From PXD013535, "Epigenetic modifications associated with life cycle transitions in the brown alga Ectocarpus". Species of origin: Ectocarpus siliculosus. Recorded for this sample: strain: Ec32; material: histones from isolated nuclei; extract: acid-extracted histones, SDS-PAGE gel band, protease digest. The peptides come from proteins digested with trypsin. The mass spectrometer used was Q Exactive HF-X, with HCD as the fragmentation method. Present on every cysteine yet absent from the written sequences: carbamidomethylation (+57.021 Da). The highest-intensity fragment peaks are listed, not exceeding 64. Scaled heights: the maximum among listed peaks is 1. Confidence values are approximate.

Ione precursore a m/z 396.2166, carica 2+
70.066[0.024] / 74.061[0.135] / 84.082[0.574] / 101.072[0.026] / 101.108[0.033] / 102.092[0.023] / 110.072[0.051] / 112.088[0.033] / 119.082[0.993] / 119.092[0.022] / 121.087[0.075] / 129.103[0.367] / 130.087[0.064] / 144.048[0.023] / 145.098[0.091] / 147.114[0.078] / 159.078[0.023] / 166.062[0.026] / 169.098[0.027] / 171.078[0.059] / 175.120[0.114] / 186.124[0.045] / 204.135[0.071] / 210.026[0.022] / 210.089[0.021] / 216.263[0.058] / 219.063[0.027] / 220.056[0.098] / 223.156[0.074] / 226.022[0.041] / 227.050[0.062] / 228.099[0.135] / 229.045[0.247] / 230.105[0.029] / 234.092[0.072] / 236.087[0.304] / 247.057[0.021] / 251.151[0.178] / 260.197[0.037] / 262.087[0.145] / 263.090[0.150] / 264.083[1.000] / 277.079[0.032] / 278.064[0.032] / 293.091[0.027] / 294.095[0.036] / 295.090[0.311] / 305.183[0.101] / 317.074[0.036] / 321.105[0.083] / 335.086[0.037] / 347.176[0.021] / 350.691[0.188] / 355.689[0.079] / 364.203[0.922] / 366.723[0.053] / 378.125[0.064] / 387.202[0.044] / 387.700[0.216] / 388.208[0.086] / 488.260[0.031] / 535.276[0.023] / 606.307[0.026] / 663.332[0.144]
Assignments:
- 84.082: imm K-NH3
- 129.103: y1-H2O
- 387.700: parent-NH3²⁺
- 663.332: y7
- 74.061: imm T
- 305.183: y3
- 147.114: y1
- 204.135: y2
- 130.087: y1-NH3
- 186.124: b2
- 101.108: a1
- 169.098: b2-NH3
- 606.307: y6
- 535.276: y5
Shortlist:
1. KGATETGK (confidence 90%)
PTMs: none
Explained intensity: 23%
Bond coverage: 6 of 7
Source protein: 60S ribosomal protein L37a (Esi_0185_0028, D7FP42)
Residues whose order the peaks leave open: T4-E5